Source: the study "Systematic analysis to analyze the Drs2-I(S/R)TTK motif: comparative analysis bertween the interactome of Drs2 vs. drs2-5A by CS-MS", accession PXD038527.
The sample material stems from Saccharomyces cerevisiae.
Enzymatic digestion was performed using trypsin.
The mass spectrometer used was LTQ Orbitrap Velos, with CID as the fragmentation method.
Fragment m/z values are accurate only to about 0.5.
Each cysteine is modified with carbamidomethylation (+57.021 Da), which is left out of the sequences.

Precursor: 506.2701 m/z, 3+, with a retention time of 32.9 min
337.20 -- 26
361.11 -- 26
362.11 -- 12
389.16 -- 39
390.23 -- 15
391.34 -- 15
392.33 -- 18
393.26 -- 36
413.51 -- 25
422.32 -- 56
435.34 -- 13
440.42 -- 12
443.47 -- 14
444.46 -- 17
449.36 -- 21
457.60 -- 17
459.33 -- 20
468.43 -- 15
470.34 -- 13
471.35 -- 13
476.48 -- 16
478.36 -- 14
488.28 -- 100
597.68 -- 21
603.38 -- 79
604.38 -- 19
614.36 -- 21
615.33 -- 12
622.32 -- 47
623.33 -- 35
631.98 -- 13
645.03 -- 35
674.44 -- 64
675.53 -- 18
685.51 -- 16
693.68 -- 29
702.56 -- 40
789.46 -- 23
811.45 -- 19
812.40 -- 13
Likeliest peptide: LDRTQNDATLLEK (prob. 99%)
Elemental formula: C63H109N19O24 | Theoretical neutral mass: 1515.7893 Da | Precursor error: -0.5 ppm | Intensity explained: 37% | Backbone bonds with an ion: 7 of 12 | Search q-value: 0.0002 | Protein: Phospholipid-transporting ATPase DNF2 (DNF2, Q12675) | Neutral mass: 1515.788 Da
Annotated peaks:
y3	389.16
b7++	422.32
y5	603.38
y5 isotope	604.38
b5	614.36
y11++	645.03
y6	674.44
y6 isotope	675.53
y12++	702.56
y7	789.46